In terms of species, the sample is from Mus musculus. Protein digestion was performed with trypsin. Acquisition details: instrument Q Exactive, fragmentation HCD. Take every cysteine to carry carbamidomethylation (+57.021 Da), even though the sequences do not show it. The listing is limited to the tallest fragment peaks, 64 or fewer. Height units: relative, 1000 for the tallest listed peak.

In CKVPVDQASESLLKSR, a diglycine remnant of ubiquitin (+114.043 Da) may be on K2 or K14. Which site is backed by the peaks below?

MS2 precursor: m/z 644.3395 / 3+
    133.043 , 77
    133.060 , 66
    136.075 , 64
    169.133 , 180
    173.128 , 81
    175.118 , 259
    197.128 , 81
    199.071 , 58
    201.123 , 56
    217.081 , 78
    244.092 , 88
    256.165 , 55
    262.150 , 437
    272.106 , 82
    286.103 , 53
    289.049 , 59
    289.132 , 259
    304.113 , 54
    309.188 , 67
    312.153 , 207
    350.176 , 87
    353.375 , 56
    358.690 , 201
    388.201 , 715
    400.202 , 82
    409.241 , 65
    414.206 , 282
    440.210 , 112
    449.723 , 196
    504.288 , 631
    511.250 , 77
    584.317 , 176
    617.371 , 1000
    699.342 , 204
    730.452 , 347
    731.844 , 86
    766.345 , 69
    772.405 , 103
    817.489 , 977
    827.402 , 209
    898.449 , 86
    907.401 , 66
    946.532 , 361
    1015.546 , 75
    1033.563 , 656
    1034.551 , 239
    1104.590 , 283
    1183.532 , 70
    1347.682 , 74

Localized to K14: CKVPVDQASESLLK[GG]SR. A modification at K14 accounts for b3 at 388.201, y4 at 617.371 and y6 at 817.489, whereas one at K2 does not.

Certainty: very strong, 99%
Marked peaks:
mz,ion
617.371,y4
817.489,y6
388.201,b3
1033.563,y8
504.288,y3
262.150,y2
946.532,y7
730.452,y5
1104.590,y9
414.206,b7^2
289.132,b2
175.118,y1
827.402,b7
312.153,PVD internal
699.342,b6
449.723,b8^2
169.133,VP-CO internal
584.317,b5
440.210,PVDQ internal
772.405,y13^2
244.092,DQ internal
350.176,b6^2
898.449,b8
272.106,b2-NH3
173.128,SL-CO internal
197.128,VP internal
217.081,SE internal
511.250,PVDQA internal
133.043,a1
1015.546,y8-H2O
1347.682,y11
1183.532,b11-H2O
309.188,y4^2
409.241,y6^2
199.071,SE-H2O internal
201.123,SL internal
304.113,SES internal
286.103,SES-H2O internal